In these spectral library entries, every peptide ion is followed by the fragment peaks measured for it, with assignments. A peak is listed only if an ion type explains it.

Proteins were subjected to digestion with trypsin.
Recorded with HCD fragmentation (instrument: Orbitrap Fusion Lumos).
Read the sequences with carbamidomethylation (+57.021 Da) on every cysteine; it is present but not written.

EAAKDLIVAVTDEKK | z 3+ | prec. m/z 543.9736
- 129.103  78 (y1-H2O)
- 147.113  28 (y1)
- 275.209  20 (y2)
- 395.721  19 (y7^2)
- 519.279  18 (y4)
- 537.972  20 (precursor-H2O^3)
- 558.337  22 (y10^2)
- 610.322  30 (b6-H2O)
- 620.327  92 (y5)
- 628.332  35 (b6)
- 719.396  66 (y6)
- 723.405  44 (b7-H2O)
- 741.416  57 (b7)
- 790.433  100 (y7)
- 889.501  40 (y8)
- 911.522  18 (b9)
How sure: 0.99

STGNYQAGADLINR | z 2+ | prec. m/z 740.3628
- 136.076  33 (immonium Y)
- 159.077  7 (int. TG)
- 161.093  10 (a2)
- 171.077  6 (b2-H2O)
- 172.072  6 (int. GN)
- 175.120  34 (y1)
- 189.088  19 (b2)
- 228.099  15 (b3-H2O)
- 278.115  7 (int. NY)
- 289.163  19 (y2)
- 292.131  11 (int. YQ)
- 315.131  10 (int. AGAD)
- 335.137  9 (int. GNY)
- 342.143  6 (b4-H2O)
- 343.126  7 (b4-NH3)
- 360.153  15 (b4)
- 402.248  11 (y3)
- 495.222  8 (a5)
- 505.208  6 (b5-H2O)
- 506.191  9 (b5-NH3)
- 515.332  28 (y4)
- 523.217  18 (b5)
- 630.359  19 (y5)
- 634.251  7 (b6-NH3)
- 701.397  11 (y6)
- 731.854  9 (precursor-NH3^2)
- 758.419  85 (y7)
- 829.456  100 (y8)
- 940.490  19 (y9-NH3)
- 957.514  49 (y9)
- 1120.578  20 (y10)
How sure: 0.99

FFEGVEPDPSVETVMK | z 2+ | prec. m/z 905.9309
- 120.081  70 (immonium F)
- 129.103  51 (y1-H2O)
- 130.087  19 (y1-NH3)
- 147.113  35 (y1)
- 267.150  82 (a2)
- 286.141  21 (int. EGV)
- 295.145  45 (b2)
- 334.142  26 (int. FEG)
- 424.189  14 (b3)
- 433.209  16 (int. FEGV)
- 481.210  21 (b4)
- 607.315  15 (y5)
- 890.467  83 (y8)
- 1102.547  100 (y10)
- 1213.581  17 (y11-H2O)
- 1231.591  24 (y11)
How sure: 0.99

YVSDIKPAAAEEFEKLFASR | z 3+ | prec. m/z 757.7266
- 120.081  18 (immonium F)
- 136.076  44 (immonium Y)
- 175.120  12 (y1)
- 187.108  18 (int. VS)
- 235.145  100 (a2)
- 240.135  8 (int. PAA)
- 242.187  8 (int. IK)
- 263.140  36 (b2)
- 316.152  6 (int. SDI)
- 333.189  8 (y3)
- 350.173  6 (b3)
- 361.223  7 (y6^2)
- 465.200  25 (b4)
- 480.258  23 (y4)
- 499.279  10 (y8^2)
- 550.289  12 (a5)
- 563.800  11 (y9^2)
- 578.284  13 (b5)
- 593.343  30 (y5)
- 670.352  41 (y18^3)
- 699.361  6 (y12^2)
- 703.375  10 (y19^3)
- 721.438  18 (y6)
- 751.725  12 (precursor-H2O^3)
- 783.404  87 (y14^2)
- 847.451  37 (y15^2)
- 850.480  15 (y7)
- 903.993  18 (y16^2)
- 945.504  10 (b9)
- 961.507  8 (y17^2)
- 996.516  7 (b18-H2O^2)
- 997.545  13 (y8)
- 1005.023  67 (y18^2)
- 1054.556  8 (y19^2)
- 1126.591  8 (y9)
- 1145.586  6 (b11)
- 1255.633  5 (y10)
- 1274.631  7 (b12)
- 1565.798  12 (y14)
How sure: 0.99